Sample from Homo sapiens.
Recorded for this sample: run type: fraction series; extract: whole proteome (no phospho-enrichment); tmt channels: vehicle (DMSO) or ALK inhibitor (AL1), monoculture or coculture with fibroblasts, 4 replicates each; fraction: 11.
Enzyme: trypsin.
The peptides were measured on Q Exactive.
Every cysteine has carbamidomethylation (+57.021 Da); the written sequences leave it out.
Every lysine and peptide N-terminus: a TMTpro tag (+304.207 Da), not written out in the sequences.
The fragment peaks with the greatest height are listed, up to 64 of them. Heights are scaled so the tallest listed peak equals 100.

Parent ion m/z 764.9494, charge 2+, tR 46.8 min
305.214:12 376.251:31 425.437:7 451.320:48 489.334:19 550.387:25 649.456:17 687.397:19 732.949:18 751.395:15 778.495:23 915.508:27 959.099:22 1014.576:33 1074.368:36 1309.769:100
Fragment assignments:
451.32,y1
550.39,y2
649.46,y3
778.50,y4
376.25,b1
489.33,b2
751.40,b4
687.40,b4-CH4SO
915.51,b6-CH4SO
1014.58,b7-CH4SO
732.95,parent-CH4SO++
305.21,intact tag
Candidates:
1) ALM(+15.99)DEVVK: near certain
Calculated monoisotopic mass: 1527.8828 Da | Precursor mass error: +1.0 ppm | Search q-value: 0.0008 | Protein match: Phosphoglycerate kinase 1 (PGK1, P00558) | Residues: 354-361 | Species: Homo sapiens | Neutral mass: 1527.884 Da